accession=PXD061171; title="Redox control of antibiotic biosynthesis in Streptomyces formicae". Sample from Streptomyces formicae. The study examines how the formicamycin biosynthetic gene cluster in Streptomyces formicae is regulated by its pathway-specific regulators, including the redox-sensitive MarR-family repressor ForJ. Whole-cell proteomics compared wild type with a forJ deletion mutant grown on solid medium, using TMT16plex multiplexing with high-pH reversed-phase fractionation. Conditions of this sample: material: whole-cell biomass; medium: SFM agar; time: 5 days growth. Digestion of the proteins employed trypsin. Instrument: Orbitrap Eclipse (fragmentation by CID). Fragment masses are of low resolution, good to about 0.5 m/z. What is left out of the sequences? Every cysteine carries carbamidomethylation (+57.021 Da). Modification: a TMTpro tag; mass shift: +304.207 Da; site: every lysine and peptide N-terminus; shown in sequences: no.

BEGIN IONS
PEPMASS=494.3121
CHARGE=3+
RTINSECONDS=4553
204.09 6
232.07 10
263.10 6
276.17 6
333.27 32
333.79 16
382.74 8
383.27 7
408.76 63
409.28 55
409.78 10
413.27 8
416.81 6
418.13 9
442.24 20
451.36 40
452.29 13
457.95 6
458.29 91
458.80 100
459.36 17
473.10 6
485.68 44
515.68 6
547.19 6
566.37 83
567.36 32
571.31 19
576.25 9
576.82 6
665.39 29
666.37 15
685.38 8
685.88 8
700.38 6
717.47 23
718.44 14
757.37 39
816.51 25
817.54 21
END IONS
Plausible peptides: {"LGEIVVDK": "99%"}
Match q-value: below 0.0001
Order taken from the database: L1-I4
Fragment annotation: 333.27 (y3++); 382.74 (y4++); 408.76 (b5++); 451.36 (y1); 452.29 (y1 M+1); 458.29 (b6++); 515.68 (b7++); 566.37 (y2); 567.36 (y2 M+1); 665.39 (y3); 666.37 (y3 M+1); 717.47 (b4); 718.44 (b4 M+1); 816.51 (b5)